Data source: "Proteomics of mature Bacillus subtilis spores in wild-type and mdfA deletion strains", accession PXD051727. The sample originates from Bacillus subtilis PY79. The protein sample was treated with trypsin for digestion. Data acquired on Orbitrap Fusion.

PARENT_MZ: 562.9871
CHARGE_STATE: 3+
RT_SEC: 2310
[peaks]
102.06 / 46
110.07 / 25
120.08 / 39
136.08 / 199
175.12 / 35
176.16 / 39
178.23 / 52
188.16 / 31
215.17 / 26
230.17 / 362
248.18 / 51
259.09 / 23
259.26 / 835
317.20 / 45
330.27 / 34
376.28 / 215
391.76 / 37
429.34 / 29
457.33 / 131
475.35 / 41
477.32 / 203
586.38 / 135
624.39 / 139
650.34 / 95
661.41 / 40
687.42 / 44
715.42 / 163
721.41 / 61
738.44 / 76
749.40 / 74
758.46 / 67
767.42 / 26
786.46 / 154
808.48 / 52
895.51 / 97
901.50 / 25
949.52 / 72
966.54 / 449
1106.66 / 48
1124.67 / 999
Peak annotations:
| m/z | ion |
|---|---|
| 230.17 | cleaved tag |
| 376.28 | y1 |
| 477.32 | y2 |
| 136.08 | immonium Y |
| 715.42 | b4 |
| 786.46 | b5 |
| 624.39 | y3 |
| 586.38 | b3 |
| 457.33 | b2 |
| 738.44 | y4 |
| 949.52 | b6 |
| 758.46 | a5 |
| 721.41 | y4-NH3 |
| 102.06 | immonium E |
| 687.42 | a4 |
| 120.08 | immonium F |
| 330.27 | a1 |
| 429.34 | a2 |
| 901.50 | y5 |
Proposed sequence: K[TMT6plex]VEEAYNFTK[TMT6plex]
Assignment confidence: strong, 95%
Chemical formula: C72[13C]8H125N15[15N]2O22; Precursor error: +0.0 ppm; Bonds covered: 8 of 9; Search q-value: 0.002; Organism: Bacillus subtilis; Residues the ladder does not order: K1-V2